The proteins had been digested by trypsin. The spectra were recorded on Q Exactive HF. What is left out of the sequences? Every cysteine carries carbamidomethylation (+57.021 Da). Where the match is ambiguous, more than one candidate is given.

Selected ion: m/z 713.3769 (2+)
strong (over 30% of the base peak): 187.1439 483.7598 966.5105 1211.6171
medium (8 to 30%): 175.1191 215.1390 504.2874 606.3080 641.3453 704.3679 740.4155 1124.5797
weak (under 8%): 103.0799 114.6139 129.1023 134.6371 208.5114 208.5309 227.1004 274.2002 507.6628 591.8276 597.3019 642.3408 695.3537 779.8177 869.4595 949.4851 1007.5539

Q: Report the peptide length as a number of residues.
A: It has 13 residues.

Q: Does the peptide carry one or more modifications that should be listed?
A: No, there is none to report.

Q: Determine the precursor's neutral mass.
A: Take the m/z, subtract 1.00728, multiply what remains by 2, and you get 1424.739 Da.

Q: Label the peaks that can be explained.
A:
| m/z | ion |
|---|---|
| 175.1191 | y1 +R |
| 504.2874 | y4 +SNK |
| 641.3453 | y5 +H |
| 740.4155 | y6 +V |
| 869.4595 | y7 +E |
| 966.5105 | y8 +P |
| 483.7598 | y8++ |
| 1124.5797 | y10 +GT |
| 1211.6171 | y11 +S |
| 606.3080 | y11++ |
| 215.1390 | b2 +TL |
| 949.4851 | y8-NH3 |
| 597.3019 | y11-H2O++ |
| 187.1439 | a2 |
| 704.3679 | prec-H2O++ |
| 227.1004 | internal-PE |

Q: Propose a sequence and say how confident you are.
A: TLSGTPEVHSNKR
Estimated probability: 0.99

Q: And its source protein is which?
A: Collagen alpha-3(VI) chain (COL6A3, P12111), residues 626 to 638.